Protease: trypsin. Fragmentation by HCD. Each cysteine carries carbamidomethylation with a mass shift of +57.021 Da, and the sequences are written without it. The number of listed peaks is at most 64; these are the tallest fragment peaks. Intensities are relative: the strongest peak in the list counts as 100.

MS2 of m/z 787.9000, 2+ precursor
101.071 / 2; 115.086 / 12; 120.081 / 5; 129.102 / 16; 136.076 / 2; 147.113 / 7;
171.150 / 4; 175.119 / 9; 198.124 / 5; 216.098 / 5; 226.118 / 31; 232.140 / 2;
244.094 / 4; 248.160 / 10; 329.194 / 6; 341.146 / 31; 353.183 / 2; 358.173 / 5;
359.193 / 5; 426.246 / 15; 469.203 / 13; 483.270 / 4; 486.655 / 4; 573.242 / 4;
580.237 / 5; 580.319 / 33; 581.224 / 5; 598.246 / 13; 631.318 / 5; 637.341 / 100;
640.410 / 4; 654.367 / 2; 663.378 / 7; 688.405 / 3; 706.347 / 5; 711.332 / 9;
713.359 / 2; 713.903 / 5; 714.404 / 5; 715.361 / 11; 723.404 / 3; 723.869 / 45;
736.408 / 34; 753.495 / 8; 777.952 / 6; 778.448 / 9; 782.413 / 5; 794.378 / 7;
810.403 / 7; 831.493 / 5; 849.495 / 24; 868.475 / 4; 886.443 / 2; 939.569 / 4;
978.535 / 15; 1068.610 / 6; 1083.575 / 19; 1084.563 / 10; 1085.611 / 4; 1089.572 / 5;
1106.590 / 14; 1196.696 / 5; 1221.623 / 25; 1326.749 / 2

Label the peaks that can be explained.
175.119 -> y1 | 232.140 -> y2 | 329.194 -> y3 | 426.246 -> y4 | 483.270 -> y5 | 580.319 -> y6 | 637.341 -> y7 | 736.408 -> y8 | 849.495 -> y9 | 978.535 -> y10 | 1106.590 -> y11 | 1221.623 -> y12 | 723.869 -> y14^2 | 226.118 -> b3 | 469.203 -> b5 | 1089.572 -> y11-NH3 | 715.361 -> y14-NH3^2 | 580.237 -> b6-NH3 | 101.071 -> a2 | 198.124 -> a3 | 216.098 -> int(QD-CO) | 244.094 -> int(QD) | 341.146 -> int(PQD) | 598.246 -> int(PQDQE) | 711.332 -> int(PQDQEL)

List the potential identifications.
GAPQDQELVGPGPPGR - 99%

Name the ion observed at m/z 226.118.
The peak at m/z 226.118 comes from b3, that is, the first 3 residues (GAP), charge 1+.